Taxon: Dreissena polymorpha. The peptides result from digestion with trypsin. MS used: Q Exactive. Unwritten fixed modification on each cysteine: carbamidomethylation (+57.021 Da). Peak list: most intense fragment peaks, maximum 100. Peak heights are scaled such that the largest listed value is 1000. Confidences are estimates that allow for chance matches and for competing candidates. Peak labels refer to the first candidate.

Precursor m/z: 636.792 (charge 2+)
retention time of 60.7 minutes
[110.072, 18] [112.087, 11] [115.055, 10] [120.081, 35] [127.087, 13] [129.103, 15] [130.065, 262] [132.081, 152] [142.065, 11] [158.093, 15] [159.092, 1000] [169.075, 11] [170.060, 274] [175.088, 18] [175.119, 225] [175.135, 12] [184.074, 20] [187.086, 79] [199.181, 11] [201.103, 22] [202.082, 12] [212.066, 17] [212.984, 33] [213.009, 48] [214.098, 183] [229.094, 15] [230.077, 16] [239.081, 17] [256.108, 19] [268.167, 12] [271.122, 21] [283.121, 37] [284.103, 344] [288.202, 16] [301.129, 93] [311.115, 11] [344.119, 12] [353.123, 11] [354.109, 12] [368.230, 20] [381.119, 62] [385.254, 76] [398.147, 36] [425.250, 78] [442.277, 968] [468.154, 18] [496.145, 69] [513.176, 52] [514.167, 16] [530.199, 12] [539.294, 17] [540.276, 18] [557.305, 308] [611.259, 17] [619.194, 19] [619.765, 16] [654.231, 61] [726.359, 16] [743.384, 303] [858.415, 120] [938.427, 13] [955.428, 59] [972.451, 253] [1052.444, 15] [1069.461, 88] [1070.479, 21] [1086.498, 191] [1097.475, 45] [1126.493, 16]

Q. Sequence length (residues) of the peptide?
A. 10 residues long.

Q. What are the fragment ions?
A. 159.092 W immonium | 442.277 y4 | 284.103 b2-NH3 | 557.305 y5 | 743.384 y6 | 972.451 y8 | 175.119 y1 | 1086.498 y9 | 858.415 y7 | 301.129 b2 | 1069.461 y9-NH3 | 425.250 y4-NH3 | 385.254 y3 | 955.428 y8-NH3 | 513.176 b4-NH3 | 283.121 b2-H2O | 398.147 b3-NH3 | 368.230 y3-NH3 | 540.276 y5-NH3 | 539.294 y5-H2O | 726.359 y6-NH3 | 230.077 internal-ND | 288.202 y2 | 158.093 y1-NH3 | 229.094 internal-NN | 530.199 b4 | 344.119 internal-NND | 268.167 internal-GPL | 202.082 internal-ND-CO | 112.087 R-NH3 immonium

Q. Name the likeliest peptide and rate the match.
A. WNNDWDGPLR (0.99)

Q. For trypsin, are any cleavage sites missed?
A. It has none.

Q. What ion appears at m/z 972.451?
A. At m/z 972.451 the ion is y8, which denotes the last 8 residues (NDWDGPLR), charge 1+.